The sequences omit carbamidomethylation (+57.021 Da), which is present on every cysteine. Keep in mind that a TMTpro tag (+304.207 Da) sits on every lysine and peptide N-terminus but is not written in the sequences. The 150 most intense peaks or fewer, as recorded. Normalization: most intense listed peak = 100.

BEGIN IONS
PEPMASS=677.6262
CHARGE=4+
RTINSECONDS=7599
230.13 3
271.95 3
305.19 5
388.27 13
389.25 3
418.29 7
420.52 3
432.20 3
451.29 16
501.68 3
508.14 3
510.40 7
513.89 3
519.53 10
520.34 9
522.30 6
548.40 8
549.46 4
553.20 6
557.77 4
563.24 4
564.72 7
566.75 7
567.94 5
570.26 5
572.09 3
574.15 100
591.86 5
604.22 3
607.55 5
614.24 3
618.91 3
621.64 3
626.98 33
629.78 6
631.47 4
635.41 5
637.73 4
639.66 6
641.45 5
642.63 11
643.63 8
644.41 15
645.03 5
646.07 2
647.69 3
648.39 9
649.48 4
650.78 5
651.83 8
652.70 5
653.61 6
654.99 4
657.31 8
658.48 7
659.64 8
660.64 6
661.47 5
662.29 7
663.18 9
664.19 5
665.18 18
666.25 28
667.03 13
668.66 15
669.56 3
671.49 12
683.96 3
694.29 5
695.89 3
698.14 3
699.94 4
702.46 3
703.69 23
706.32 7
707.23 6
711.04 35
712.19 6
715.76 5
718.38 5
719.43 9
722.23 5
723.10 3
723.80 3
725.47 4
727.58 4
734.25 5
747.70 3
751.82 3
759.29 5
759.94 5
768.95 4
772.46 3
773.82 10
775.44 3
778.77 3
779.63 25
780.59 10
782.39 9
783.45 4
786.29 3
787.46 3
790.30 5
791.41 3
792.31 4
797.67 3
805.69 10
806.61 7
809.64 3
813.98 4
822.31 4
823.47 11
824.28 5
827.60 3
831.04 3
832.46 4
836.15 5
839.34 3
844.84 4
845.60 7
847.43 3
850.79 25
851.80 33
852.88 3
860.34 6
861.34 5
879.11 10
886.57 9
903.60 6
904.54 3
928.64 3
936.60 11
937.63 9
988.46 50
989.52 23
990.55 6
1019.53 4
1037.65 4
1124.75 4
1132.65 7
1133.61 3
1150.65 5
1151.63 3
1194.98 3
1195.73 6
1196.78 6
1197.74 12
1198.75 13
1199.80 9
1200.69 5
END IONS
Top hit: IFEELTLHKPTQVMPCR, near certain, 99%
Mods: only the fixed ones; Precursor error: -3.3 ppm; Share of listed intensity explained: 31%; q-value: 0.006; From protein: Kelch-like ECH-associated protein 1 (KEAP1, Q14145); Position in protein: 304-320; Taxon: Homo sapiens; Residues whose order the peaks leave open: F2-E4, P10-T11, P15-R17
Peak labels: 418.29 b1, 432.20 y3, 519.53 b6^2, 563.24 y4, 574.15 b9^3, 644.41 b8^2 or y5-H2O, 662.29 y5, 711.04 y9^2, 779.63 y10^2, 790.30 y6, 791.41 y6 isotope, 823.47 b4, 824.28 b4 isotope, 851.80 b9-H2O^2, 886.57 y12^2, 936.60 b5, 988.46 y8, 989.52 y8 isotope, 1037.65 b6, 1150.65 b7, 1151.63 b7 isotope

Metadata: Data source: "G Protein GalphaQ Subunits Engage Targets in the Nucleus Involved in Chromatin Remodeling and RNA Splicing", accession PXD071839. Species: Homo sapiens. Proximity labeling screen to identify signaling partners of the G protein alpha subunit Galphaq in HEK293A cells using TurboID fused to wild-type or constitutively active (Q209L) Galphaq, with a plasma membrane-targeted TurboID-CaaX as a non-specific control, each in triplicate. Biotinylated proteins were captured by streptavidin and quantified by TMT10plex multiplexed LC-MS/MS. Experimental condition: strain: HEK293A; material: cells; extract: streptavidin pulldown of biotinylated proteins; multiplexed conditions: Galphaq(Q209L)-TurboID, Galphaq(wild type)-TurboID, TurboID-CaaX control. The enzyme used for digestion was trypsin. Acquisition details: instrument Orbitrap Fusion, fragmentation CID. Low-resolution MS/MS; allow 0.5 m/z on fragment masses.